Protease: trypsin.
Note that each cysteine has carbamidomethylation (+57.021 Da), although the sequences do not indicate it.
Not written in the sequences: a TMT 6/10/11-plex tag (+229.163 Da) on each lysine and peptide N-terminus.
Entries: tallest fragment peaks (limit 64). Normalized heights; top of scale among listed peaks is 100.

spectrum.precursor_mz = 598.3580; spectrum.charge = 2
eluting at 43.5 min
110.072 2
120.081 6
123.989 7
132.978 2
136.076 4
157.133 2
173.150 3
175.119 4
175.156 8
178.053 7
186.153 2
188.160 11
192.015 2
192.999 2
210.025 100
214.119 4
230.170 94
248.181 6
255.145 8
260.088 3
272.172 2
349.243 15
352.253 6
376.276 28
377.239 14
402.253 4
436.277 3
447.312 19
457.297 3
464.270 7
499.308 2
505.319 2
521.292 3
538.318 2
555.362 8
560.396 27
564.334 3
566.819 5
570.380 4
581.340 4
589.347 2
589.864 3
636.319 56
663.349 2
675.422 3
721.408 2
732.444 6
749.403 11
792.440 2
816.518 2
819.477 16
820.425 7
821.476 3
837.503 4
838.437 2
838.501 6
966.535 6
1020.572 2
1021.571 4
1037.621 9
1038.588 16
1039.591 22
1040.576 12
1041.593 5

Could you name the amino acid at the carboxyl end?
It is lysine (K).

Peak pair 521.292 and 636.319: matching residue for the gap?
That is a gap of 115.027, so it matches aspartate (D) (residue mass 115.027).

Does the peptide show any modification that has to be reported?
No, none to report.

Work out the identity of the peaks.
120.081,Imm-F
230.170,intact tag
260.088,internal-SGD
349.243,a1
376.276,y1
377.239,b1
436.277,a2
447.312,y2
464.270,b2
521.292,b3
560.396,y3
589.347,p-H2O 2+
636.319,b4
675.422,y4
721.408,a5
732.444,y5
749.403,b5
819.477,y6

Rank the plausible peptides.
FSGDIAK
Conf.: very strong, 99%